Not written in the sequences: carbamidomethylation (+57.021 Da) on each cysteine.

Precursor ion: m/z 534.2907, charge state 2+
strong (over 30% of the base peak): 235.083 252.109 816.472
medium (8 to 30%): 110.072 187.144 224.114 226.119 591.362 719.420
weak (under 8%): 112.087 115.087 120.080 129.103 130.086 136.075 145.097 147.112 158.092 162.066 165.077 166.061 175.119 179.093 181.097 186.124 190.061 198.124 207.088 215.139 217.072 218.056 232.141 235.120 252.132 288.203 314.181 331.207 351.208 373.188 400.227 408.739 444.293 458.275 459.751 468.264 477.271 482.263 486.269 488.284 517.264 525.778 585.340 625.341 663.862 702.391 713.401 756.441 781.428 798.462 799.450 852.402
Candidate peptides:
- NHPQFLVGR (prob. 99%)
Mods: none
Theoretical neutral mass: 1066.5672 Da
Mass error: -0.3 ppm
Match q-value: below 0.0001
Neutral mass: 1066.567 Da
Order taken from the database: none
Explained peaks: 816.472 (y7), 235.083 (b2-NH3), 252.109 (b2), 110.072 (H immonium), 224.114 (a2), 591.362 (y5), 719.420 (y6), 226.119 (internal PQ), 408.739 (y7++), 175.119 (y1), 373.188 (internal PQF), 486.269 (internal PQFL), 232.141 (y2), 525.778 (prec-NH3++), 444.293 (y4), 799.450 (y7-NH3), 702.391 (y6-NH3), 331.207 (y3), 158.092 (y1-NH3), 488.284 (internal QFLV), 585.340 (internal PQFLV), 198.124 (internal PQ-CO), 235.120 (internal HP), 400.227 (y7-NH3++), 120.080 (F immonium), 112.087 (R-NH3 immonium), 477.271 (y8++), 314.181 (y3-NH3)

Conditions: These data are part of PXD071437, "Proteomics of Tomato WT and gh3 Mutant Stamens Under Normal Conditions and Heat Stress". Organism: Solanum lycopersicum. Experimental condition: strain: Micro-Tom; material: stamens from 10 mm floral buds. The digesting enzyme was trypsin. Instrument of acquisition: Q Exactive.